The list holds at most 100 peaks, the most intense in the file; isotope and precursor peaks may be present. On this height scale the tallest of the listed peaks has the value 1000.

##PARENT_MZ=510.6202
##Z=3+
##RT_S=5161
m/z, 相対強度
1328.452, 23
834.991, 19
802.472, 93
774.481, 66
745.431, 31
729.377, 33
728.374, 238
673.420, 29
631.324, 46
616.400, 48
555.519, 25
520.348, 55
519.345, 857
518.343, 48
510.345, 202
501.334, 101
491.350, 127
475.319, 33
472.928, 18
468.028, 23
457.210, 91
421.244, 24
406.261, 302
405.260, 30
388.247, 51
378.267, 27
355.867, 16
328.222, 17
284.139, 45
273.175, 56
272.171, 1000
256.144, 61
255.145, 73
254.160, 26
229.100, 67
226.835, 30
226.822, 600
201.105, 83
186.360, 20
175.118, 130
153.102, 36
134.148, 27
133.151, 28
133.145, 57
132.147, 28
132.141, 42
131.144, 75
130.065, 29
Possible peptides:
1. (tmtpro)-TLPWPMLDPR 0.99
Precursor error: -0.6 ppm
Explained intensity: 75%
Identified fragments: 272.17 (y(2)), 519.35 (b(2)), 406.26 (b(1)), 728.37 (y(6)), 175.12 (y(1)), 491.35 (a(2)), 501.33 (b(2)-H2O), 802.47 (b(4)), 457.21 (int(PMLD)), 201.11 (int(PM-CO)), 131.14 (reporter), 255.15 (y(2)-NH3), 229.10 (int(PM)), 774.48 (a(4)), 256.14 (int(PW-CO)), 133.15 (reporter), 273.18 (y(2) 13C), 520.35 (b(2) 13C), 616.40 (b(3)), 631.32 (y(5)), 284.14 (int(PW)), 132.14 (reporter), 729.38 (y(6) 13C), 132.15 (reporter), 133.15 (reporter), 134.15 (reporter), 378.27 (a(1)), 254.16 (y(2)-H2O)

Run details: Protein cleavage by trypsin. Analysis was carried out on Orbitrap Fusion Lumos.